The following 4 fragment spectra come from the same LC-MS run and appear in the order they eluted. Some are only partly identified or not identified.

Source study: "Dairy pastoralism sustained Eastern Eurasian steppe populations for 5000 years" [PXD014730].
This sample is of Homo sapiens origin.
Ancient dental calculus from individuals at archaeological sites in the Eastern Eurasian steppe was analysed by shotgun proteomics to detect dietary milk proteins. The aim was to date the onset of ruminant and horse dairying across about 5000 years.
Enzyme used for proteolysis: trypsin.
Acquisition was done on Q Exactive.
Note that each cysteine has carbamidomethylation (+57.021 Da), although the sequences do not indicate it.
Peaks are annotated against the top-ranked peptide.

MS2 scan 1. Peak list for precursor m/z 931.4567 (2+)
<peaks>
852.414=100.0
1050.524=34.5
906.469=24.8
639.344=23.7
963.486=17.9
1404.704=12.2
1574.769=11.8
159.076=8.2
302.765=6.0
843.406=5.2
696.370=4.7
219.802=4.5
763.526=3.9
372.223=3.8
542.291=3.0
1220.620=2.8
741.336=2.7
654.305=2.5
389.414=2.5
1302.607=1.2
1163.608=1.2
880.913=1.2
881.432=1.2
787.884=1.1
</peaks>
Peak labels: 372.223: y4, 542.291: y6, 639.344: y7, 696.370: y8, 906.469: y10, 963.486: y11, 1050.524: y12, 1163.608: y13, 1220.620: y14, 852.414: y19^2, 880.913: y20^2, 159.076: b2, 843.406: y19-H2O^2, 1302.607: b15-H2O
Proposed sequence: TGP[+15.9949]P[+15.9949]GP[+15.9949]SGISGPP[+15.9949]GPP[+15.9949]GPAGK
Assignment confidence: moderate

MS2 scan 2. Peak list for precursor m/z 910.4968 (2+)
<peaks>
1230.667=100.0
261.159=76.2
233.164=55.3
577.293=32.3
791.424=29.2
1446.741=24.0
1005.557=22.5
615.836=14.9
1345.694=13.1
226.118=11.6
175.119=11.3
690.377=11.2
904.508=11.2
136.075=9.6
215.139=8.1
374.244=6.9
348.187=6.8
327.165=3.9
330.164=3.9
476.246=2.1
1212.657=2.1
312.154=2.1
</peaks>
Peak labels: 1230.667: y9, 615.836: y9^2, 261.159: b2, 476.246: b4, 1212.657: y9-H2O, 791.424: b7-H2O, 233.164: a2, 136.075: imm. Y
Proposed sequence: IFTNLYGRHDWRLK with an M+1 precursor
Assignment confidence: very low

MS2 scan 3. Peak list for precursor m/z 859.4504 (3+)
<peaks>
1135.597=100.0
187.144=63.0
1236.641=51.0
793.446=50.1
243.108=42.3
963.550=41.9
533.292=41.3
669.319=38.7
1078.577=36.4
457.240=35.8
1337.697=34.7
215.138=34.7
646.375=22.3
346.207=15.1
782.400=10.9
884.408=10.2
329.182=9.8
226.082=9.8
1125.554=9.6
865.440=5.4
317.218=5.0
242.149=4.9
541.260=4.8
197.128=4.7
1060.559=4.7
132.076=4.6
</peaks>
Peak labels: 317.218: y3, 533.292: y5, 646.375: y6, 793.446: y7, 963.550: y9, 1078.577: y10, 1135.597: y11, 1236.641: y12, 1337.697: y13, 215.138: b2, 329.182: b3, 457.240: b4, 669.319: b6, 884.408: b8, 1125.554: b10, 1060.559: y10-H2O, 197.128: b2-H2O, 187.144: a2, 242.149: internal QL, 243.108: internal NQ, 541.260: internal PDSQL
Proposed sequence: TLNQPDSQLQLTTGN[+0.9840]GLFLSEGLK with an M+1 precursor
Assignment confidence: high
Molecular formula: C112H183N29O40
Theoretical neutral mass: 2574.3177 Da
Intensity explained: 93%
Cleavages seen: 15 of 23
Residues whose order the peaks leave open: T1-L2, P5-D6, S7-Q8, L9-Q10, G16-L17, S20-E21, G22-K24

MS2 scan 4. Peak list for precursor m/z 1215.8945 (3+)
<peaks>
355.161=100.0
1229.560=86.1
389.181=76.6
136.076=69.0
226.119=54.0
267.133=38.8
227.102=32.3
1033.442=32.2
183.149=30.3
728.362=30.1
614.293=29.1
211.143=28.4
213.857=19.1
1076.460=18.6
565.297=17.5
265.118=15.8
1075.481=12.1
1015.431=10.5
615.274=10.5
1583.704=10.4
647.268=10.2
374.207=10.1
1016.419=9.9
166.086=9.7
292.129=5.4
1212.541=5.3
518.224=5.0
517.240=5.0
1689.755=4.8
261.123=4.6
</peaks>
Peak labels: 166.086: y1, 267.133: y2, 1075.481: y8, 1033.442: b9, 1229.560: b11, 1583.704: b14, 1015.431: b9-H2O, 1016.419: b9-NH3, 1212.541: b11-NH3, 355.161: internal PEQ, 374.207: internal PLY, 389.181: internal PYQ, 517.240: internal QPYQ, 518.224: internal YQPQ[+0.9840], 565.297: internal PEQPL, 614.293: internal PQPYQ, 615.274: internal PYQPQ[+0.9840], 728.362: internal PEQPLY, 136.076: imm. Y
Proposed sequence: FGYGYGPYQPVPEQPLYPQPYQPQ[+0.9840]YQQYTF with an M+1 precursor
Assignment confidence: very low
Next best: FGYGYGPYQPVPEQPLYPQPYQPQYQ[+0.9840]QYTF with an M+1 precursor, very low